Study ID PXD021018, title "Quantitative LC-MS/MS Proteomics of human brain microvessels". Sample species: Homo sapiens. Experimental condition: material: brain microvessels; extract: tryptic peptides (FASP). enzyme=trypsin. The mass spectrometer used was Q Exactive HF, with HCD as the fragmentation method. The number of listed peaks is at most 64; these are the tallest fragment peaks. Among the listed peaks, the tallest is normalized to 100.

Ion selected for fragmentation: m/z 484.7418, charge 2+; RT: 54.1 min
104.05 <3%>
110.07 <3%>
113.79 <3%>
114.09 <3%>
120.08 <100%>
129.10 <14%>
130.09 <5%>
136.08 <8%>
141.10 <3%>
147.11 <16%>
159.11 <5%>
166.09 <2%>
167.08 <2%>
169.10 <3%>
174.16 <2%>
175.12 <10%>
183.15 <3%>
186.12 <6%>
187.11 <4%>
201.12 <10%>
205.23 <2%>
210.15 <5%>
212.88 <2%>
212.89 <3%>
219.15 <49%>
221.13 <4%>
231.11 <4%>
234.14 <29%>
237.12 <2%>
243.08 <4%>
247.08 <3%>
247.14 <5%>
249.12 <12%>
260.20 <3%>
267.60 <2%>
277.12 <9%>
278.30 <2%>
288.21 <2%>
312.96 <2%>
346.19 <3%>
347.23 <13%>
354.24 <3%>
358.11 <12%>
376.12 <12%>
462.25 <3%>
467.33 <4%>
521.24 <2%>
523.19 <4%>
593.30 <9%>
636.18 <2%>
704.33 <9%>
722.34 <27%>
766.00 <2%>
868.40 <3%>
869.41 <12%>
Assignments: 147.11 -> y1 +K, 234.14 -> y2 +S, 347.23 -> y3 +I, 462.25 -> y4 +D, 593.30 -> y5 +M, 722.34 -> y6 +E, 869.41 -> y7 +F, 247.14 -> b2 +VF, 129.10 -> y1-H2O, 130.09 -> y1-NH3, 704.33 -> y6-H2O, 219.15 -> a2, 201.12 -> int IS, 247.08 -> int MD, 249.12 -> int FE-CO, 277.12 -> int FE, 358.11 -> int EMD-H2O, 376.12 -> int EMD, 523.19 -> int FEMD, 104.05 -> imm(M), 120.08 -> imm(F)
Candidates:
- VFEMDISK (0.99)
Modified residues: none
Formula: C43H69N9O14S
Monoisotopic mass: 967.4685 Da
Explained intensity: 75%
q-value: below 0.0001
Protein match: TBC1 domain family member 4 (TBC1D4, O60343)
Taxon: Homo sapiens